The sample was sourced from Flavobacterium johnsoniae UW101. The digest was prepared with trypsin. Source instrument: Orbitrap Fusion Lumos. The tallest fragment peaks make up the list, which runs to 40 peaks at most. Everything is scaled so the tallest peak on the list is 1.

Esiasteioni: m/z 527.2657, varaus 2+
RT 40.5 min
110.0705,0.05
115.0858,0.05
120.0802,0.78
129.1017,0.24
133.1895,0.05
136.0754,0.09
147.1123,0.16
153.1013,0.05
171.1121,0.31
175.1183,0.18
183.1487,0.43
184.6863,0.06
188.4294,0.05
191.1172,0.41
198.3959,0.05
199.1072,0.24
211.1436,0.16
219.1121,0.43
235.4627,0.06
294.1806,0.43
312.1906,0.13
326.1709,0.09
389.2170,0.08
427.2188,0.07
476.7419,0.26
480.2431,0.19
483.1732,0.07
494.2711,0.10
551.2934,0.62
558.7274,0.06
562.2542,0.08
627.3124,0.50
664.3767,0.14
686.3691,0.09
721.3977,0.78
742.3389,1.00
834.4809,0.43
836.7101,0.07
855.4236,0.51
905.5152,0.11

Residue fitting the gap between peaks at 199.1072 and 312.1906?
For a gap of 113.0834, the match is leucine or isoleucine (L/I), with residue mass 113.0841.

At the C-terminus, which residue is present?
Lysine [K].

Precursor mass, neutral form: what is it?
It comes to 1052.517 Da, via (m/z − 1.00728) × 2.

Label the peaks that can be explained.
120.08	immonium F
129.10	y1-H2O
147.11	y1
171.11	a2
183.15	int(PL-CO)
199.11	b2
211.14	int(PL)
294.18	y2
312.19	b3
326.17	int(PLN[+0.9840])
427.22	b4
476.74	y8++
480.24	y4
627.31	y5
742.34	y6
855.42	y7

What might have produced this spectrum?
TPLN[+0.9840]FGEFK
Estimated probability: 0.99
Other contenders: none

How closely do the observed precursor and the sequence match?
Error -1.0 ppm vs. calculated m/z 527.2662.

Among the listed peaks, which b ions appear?
b2, b3 and b4.

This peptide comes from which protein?
3-methyl-2-oxobutanoate dehydrogenase (2-methylpropanoyl-transferring) (Fjoh_4512, A5FBA2), residues 647 to 655.